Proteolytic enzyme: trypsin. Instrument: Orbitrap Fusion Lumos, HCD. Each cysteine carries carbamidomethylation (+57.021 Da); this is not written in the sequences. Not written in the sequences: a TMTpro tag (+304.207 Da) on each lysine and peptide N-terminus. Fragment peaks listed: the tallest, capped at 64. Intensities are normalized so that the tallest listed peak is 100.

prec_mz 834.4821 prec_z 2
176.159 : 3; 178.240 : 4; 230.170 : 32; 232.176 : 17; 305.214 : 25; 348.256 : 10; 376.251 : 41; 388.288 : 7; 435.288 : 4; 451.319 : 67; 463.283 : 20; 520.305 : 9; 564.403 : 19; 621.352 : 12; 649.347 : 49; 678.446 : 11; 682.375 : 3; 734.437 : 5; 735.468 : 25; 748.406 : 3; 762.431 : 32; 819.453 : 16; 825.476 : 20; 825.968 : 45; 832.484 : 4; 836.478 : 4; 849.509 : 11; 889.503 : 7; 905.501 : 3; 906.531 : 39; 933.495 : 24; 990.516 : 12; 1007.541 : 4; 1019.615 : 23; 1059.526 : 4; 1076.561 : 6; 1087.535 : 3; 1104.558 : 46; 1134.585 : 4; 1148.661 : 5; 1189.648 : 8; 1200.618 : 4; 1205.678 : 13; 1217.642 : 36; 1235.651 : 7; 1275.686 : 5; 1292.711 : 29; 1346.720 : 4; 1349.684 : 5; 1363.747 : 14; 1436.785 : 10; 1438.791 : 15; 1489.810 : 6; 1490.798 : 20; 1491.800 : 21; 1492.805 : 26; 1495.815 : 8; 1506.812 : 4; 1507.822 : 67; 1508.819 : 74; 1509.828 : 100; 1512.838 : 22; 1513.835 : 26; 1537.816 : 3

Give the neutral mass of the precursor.
Neutral mass: 1666.950 Da; formula: (m/z − 1.00728) × 2.

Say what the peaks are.
451.319,y_1
649.347,b_4
1104.558,b_9
825.968,parent-NH3++
376.251,b_1
906.531,y_6
1217.642,b_10
762.431,b_5
1292.711,y_10
735.468,y_4
305.214,cleaved tag
933.495,b_7
1019.615,y_7
463.283,b_2
825.476,parent-H2O++
564.403,y_2
819.453,b_6
1205.678,y_9
621.352,a_4
990.516,b_8
849.509,y_5
678.446,y_3
348.256,a_1
520.305,b_3
1189.648,a_10
889.503,y_6-NH3
1076.561,a_9
734.437,a_5
1148.661,y_8
1275.686,y_10-NH3
435.288,a_2
832.484,y_5-NH3
1200.618,b_10-NH3
905.501,a_7
1087.535,b_9-NH3

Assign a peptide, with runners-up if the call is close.
  ASGELGNGNIK (0.99)

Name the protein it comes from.
Proliferating cell nuclear antigen (PCNA, P12004), residues 171 to 181.

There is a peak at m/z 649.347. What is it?
m/z 649.347, ion b_4, the first 4 residues (ASGE), charge 1+.

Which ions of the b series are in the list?
b1, b2, b3, b4, b5, b6, b7, b8, b9 and b10.

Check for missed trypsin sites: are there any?
Missed cleavages: none.